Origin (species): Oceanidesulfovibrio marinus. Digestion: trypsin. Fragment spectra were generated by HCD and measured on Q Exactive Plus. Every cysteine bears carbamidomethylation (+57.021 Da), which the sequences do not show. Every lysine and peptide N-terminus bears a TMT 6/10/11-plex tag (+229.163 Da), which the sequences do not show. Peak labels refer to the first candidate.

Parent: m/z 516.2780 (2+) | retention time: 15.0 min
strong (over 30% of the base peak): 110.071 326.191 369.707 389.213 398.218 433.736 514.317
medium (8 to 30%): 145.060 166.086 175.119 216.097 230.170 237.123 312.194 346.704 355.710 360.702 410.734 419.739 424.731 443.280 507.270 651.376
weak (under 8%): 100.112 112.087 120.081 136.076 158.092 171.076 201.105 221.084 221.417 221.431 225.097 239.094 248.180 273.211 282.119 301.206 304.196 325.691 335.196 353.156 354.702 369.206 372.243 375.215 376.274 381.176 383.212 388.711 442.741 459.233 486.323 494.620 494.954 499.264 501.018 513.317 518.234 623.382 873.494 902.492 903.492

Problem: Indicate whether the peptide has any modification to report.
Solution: No, there is none to report.

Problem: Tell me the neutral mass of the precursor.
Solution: That works out to 1030.541 Da: (m/z − 1.00728) × 2.

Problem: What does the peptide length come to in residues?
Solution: Number of residues: 9.

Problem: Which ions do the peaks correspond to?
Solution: 166.086 y1 +F | 237.123 y2 +A | 381.176 y4 +SG | 518.234 y5 +H | 301.206 b1 +A | 372.243 b2 +A | 443.280 b3 +A | 514.317 b4 +A | 651.376 b5 +H | 326.191 b5++ | 369.707 b6++ +S | 398.218 b7++ +G | 433.736 b8++ +A | 360.702 b6-H2O++ | 389.213 b7-H2O++ | 424.731 b8-H2O++ | 273.211 a1 | 486.323 a4 | 623.382 a5 | 507.270 precursor-H2O++ | 145.060 int(SG) | 216.097 int(SGA) | 225.097 int(HS) | 282.119 int(HSG) | 353.156 int(AHSG) | 110.071 imm(H) | 120.081 imm(F) | 230.170 intact tag

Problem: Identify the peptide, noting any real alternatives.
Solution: AAAAHSGAF
Reliability: 99%

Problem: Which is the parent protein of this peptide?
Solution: GNAT family N-acetyltransferase (DQK91_03070, A0A6P1ZJA2), residues 253 to 261 (not unique: other genes encoding it, 1).